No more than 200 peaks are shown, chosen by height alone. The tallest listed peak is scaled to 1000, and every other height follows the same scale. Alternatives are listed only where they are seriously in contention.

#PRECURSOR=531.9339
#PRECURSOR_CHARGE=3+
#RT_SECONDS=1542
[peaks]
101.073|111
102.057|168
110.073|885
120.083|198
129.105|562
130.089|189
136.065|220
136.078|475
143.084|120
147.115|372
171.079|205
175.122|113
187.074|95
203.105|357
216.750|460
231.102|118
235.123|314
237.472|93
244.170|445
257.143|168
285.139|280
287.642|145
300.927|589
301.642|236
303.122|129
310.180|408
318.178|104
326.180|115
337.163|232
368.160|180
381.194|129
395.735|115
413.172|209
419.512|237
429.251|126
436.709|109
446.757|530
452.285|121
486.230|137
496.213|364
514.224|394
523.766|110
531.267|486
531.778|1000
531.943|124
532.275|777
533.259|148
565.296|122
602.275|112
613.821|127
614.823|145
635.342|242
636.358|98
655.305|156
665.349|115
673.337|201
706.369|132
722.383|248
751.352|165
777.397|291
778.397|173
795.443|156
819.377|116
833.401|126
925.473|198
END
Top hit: TEHPHAAQSPVEYK
Match confidence: 0.99
Mods: none | Calculated monoisotopic mass: 1592.7583 Da | Precursor mass error: +13.5 ppm | Share of listed intensity explained: 35% | Backbone bonds with an ion: 9 of 13 | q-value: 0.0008 | Source protein: Large ribosomal subunit protein uL13 (rplM, A0A1D2KUI6) | Protein's organism: Brochothrix thermosphacta | Measured neutral mass: 1592.780 Da | Stretches of unproven order: T1-E2, A7-Q8, P10-E12
Fragment ions:
101.073,imm. Q
102.057,imm. E
110.073,imm. H
129.105,y1-H2O+
130.089,y1-NH3+
136.078,imm. Y
147.115,y1+
203.105,a2+
231.102,b2+
301.642,b5++
310.180,y2+
318.178,y5++
337.163,b6++
368.160,b3+
436.709,b8++
565.296,y10++
602.275,b5+
613.821,y11++
635.342,y5+
655.305,b6-H2O+
673.337,y12-H2O++
722.383,y6+

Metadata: Experimental condition: material: bacterial cells; medium: meat simulation medium; time: exponential growth phase. Cleavage enzyme: trypsin. Instrument: Q Exactive HF-X; fragmentation: HCD.